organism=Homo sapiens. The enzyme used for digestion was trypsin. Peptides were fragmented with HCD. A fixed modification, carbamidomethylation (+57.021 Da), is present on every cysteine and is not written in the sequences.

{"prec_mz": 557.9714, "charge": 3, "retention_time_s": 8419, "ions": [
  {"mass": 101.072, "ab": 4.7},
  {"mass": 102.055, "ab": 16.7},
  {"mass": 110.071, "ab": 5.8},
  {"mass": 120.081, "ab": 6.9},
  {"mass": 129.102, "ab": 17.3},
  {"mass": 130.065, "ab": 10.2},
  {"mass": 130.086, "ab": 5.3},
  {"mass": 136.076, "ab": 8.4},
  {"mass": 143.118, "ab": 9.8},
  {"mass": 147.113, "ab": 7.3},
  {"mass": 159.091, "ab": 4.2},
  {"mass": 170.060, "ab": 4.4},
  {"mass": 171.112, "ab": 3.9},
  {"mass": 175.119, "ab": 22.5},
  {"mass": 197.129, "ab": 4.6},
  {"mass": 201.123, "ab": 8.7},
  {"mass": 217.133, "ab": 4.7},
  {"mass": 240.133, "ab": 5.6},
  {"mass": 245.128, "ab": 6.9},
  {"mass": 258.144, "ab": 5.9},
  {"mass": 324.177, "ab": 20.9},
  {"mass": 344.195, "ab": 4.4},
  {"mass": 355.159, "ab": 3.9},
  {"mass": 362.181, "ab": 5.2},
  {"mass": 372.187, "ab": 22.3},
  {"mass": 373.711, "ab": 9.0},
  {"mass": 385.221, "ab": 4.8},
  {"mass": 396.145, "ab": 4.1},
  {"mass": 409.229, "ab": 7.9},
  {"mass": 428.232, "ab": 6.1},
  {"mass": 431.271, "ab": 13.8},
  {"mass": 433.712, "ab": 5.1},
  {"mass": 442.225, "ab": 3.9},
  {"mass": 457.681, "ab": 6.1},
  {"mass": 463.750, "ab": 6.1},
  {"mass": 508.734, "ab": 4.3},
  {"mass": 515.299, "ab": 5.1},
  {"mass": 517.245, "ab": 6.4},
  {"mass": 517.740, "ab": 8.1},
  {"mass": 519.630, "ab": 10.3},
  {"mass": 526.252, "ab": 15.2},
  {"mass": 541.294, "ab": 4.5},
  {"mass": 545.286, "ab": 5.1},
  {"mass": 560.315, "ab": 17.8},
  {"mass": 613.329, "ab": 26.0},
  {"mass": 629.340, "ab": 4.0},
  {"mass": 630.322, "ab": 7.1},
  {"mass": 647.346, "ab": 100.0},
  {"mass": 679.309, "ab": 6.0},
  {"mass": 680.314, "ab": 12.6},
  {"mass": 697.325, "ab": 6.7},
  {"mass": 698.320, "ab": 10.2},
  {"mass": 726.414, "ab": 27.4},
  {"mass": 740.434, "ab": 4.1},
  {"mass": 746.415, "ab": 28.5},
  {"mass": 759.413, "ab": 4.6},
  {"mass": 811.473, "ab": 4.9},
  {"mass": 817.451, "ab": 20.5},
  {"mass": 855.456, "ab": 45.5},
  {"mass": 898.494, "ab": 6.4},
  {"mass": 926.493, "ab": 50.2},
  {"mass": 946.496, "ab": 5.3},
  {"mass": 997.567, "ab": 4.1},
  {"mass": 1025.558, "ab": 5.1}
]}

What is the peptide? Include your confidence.
  DLRVELEAVSEQKR	very strong, 99%

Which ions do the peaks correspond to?
647.346 -> y(5); 926.493 -> b(8); 855.456 -> b(7); 746.415 -> y(6); 726.414 -> b(6); 613.329 -> b(5); 175.119 -> y(1); 324.177 -> y(5)^2; 817.451 -> y(7); 560.315 -> y(4); 102.055 -> immonium E; 431.271 -> y(3); 519.630 -> y(13)^3; 143.118 -> internal AV-CO; 373.711 -> y(6)^2; 201.123 -> a(2); 409.229 -> y(7)^2; 630.322 -> y(5)-NH3; 898.494 -> a(8); 463.750 -> b(8)^2; 428.232 -> b(7)^2; 258.144 -> internal AVS; 240.133 -> internal AVS-H2O; 946.496 -> y(8); 1025.558 -> b(9); 385.221 -> b(3); 101.072 -> immonium Q; 997.567 -> a(9); 629.340 -> y(5)-H2O; 171.112 -> internal AV